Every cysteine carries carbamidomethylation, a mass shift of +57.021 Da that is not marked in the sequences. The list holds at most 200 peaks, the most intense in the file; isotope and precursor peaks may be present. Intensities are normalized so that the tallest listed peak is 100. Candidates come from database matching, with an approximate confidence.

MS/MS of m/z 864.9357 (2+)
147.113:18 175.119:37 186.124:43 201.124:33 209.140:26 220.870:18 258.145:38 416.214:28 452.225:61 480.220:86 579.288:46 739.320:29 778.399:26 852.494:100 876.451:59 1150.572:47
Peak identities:
147.113  y1
778.399  y7
1150.572  y10
480.220  b4
579.288  b5
739.320  b6
258.145  y2-18
201.124  a2
452.225  a4
186.124  GK internal
416.214  ETGK internal
Peptide: DLNHVCVISETGKEK - 90%
Mods: only the fixed ones; Formula: C72H121N21O26S; Calculated monoisotopic mass: 1727.8512 Da; Mass error: +3.2 ppm; Matched intensity: 65%; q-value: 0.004; Measured neutral mass: 1727.857 Da; Order not shown by the fragments: D1-H4, V7-I8, S9-E14

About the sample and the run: This one is from Equus caballus. The study profiles the equine synovial fluid proteome to find protein markers that separate septic from non-septic joint disease, and osteoarthritis from osteochondrosis. Synovial fluid from clinically diagnosed horses and from healthy abattoir joints was compared by label-free quantitative proteomics. The runs here cover the healthy, osteoarthritis and osteochondrosis groups. Experimental condition: material: synovial fluid; health: healthy; collection: post mortem, abattoir; extract: ProteoMiner low-abundance protein enrichment, on-bead tryptic digest. The protease here was trypsin. Mass spectrometer used: Q Exactive.